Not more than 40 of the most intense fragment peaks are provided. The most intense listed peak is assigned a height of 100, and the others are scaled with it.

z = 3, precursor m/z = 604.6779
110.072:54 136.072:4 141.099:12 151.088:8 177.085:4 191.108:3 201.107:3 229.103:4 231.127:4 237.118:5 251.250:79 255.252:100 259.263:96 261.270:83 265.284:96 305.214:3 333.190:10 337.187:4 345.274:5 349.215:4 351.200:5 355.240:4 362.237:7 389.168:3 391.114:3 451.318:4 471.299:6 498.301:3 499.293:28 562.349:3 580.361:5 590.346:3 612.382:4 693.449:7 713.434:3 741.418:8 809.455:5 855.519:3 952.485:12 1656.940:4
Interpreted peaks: no assignments
Call: no reliable match
Precursor neutral mass: 1811.012 Da

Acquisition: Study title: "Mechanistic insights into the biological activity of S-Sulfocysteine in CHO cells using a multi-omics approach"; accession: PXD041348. The sample material stems from Cricetulus griseus. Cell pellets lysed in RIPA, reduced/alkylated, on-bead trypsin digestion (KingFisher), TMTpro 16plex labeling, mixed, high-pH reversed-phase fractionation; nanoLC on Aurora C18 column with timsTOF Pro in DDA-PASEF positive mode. The enzyme used for digestion was trypsin. Measured on timsTOF Pro.